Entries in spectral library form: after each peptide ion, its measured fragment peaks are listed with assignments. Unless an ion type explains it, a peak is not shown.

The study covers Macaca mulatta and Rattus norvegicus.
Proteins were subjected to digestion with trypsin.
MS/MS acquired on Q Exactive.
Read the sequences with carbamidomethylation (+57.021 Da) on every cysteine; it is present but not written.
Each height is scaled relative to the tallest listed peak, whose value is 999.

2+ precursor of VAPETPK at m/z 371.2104
70.066 698 imm P
72.081 999 imm V
74.061 186 imm T
84.045 183 imm E-H2O
84.081 636 imm K-NH3
102.055 81 imm E
129.102 529 y1-H2O
130.086 176 y1-NH3
143.118 622 a2
147.112 208 y1
171.112 374 b2
226.155 78 y2-H2O
244.165 308 y2
286.157 622 y5(2+)
328.150 124 internal PET
345.211 145 y3
474.255 68 y4
553.298 77 y5-H2O
571.308 413 y5
Estimated confidence: 99%

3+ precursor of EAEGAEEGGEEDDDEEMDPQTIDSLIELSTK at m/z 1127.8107
241.081 108 internal EE-H2O
248.159 120 y2
258.107 125 internal AEG
259.091 159 internal EE
309.154 392 internal PQT-H2O
327.164 296 internal PQT
330.127 82 b3
335.190 491 y3
369.137 192 b4-H2O
374.118 84 internal EED
387.149 125 b4
440.174 156 b5-H2O
442.190 101 internal DPQT
448.274 298 y4
458.186 159 b5
555.274 133 internal PQTID
569.216 119 b6-H2O
577.317 450 y5
587.233 140 b6
690.399 319 y6
698.261 98 b7-H2O
713.888 182 y13-H2O(2+)
714.386 196 y13-NH3(2+)
716.267 159 b7
722.895 546 y13(2+)
803.490 134 y7
890.517 423 y8
959.354 164 b10
1005.541 999 y9
1088.389 95 b11
1118.630 647 y10
1219.671 838 y11
1330.708 91 y12-NH3
1347.723 107 y12
1427.762 112 y13-NH3
1433.485 99 b14
1444.781 955 y13
1559.812 288 y14
1562.515 116 b15
1690.854 95 y15
Estimated confidence: 98%

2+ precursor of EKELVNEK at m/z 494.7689
72.081 370 imm V
84.045 145 imm E-H2O
84.081 515 imm K-NH3
86.097 722 imm L/I
102.055 133 a1
129.102 999 y1-H2O
130.086 150 y1-NH3
147.113 283 y1
240.134 227 b2-H2O
258.144 110 b2
276.156 56 y2
369.176 63 b3-H2O
390.198 149 y3
430.243 49 y7(2+)
485.764 179 precursor-H2O(2+)
489.268 125 y4
602.350 139 y5
713.379 41 b6
731.394 255 y6
Estimated confidence: 99%

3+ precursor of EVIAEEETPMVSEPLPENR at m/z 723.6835
175.118 54 y1
183.148 121 internal PL-CO
199.071 27 internal SE-H2O
201.086 52 internal AE
201.105 37 internal PM-CO
201.122 125 a2
211.107 28 b2-H2O
211.143 64 internal PL
217.080 31 internal SE
229.099 72 internal PM
229.118 93 b2
258.130 50 y4(2+)
259.091 42 internal EE
289.160 102 y2
324.190 81 b3-H2O
328.168 43 internal PMV
330.127 31 internal AEE
342.201 36 b3
360.137 25 internal EET
363.199 58 y6(2+)
395.228 36 b4-H2O
413.239 31 b4
415.198 25 internal PMVS
498.230 82 y4-NH3
515.255 411 y4
542.281 37 b5
628.343 55 y5
708.364 35 y6-NH3
725.391 999 y6
772.370 25 a7
800.364 47 b7
836.424 25 y7-H2O
854.435 76 y7
883.399 102 b8-H2O
901.408 127 b8
941.467 301 y8
1040.534 83 y9
1129.509 33 b10
1171.577 29 y10
1268.623 74 y11
Estimated confidence: 99%

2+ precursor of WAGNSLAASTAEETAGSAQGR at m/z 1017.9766
159.091 73 imm W
175.119 64 y1
201.122 75 internal SL
232.140 53 y2
243.107 46 internal AGN
258.124 70 b2
259.102 79 internal GNS
315.141 59 b3
330.137 40 internal AGNS
360.196 67 y3
429.185 67 b4
431.234 171 y4
499.193 144 b5-NH3
516.222 46 b5
518.266 83 y5
575.288 238 y6
611.295 67 b6-H2O
612.282 67 b6-NH3
646.324 192 y7
683.313 176 b7-NH3
747.369 302 y8
754.352 75 b8-NH3
876.411 270 y9
1005.453 310 y10
1076.493 456 y11
1177.540 507 y12
1264.575 999 y13
1335.612 976 y14
1388.635 66 y15-H2O
1406.651 979 y15
1519.728 211 y16
1606.756 170 y17
1777.818 58 y19
Estimated confidence: 99%

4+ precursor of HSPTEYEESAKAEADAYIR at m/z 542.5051
175.119 412 y1
199.107 190 internal PT
200.140 185 internal AK
225.098 694 b2
231.097 236 internal TE
265.118 260 internal EY-CO
288.202 345 y2
293.114 190 internal EY
405.188 201 b4-H2O
423.198 179 b4
451.270 458 y3
518.772 248 y9(2+)
522.303 693 y4
534.224 330 b5-H2O
552.241 917 b5
637.329 333 y5
653.323 196 y12-H2O(2+)
662.330 235 y12(2+)
687.311 176 a6
690.365 107 y6-H2O
697.296 254 b6-H2O
708.364 335 y6
715.306 466 b6
717.850 109 y13-H2O(2+)
726.850 225 y13(2+)
819.402 106 y7-H2O
837.408 519 y7
908.441 999 y8
1036.536 198 y9
Estimated confidence: 99%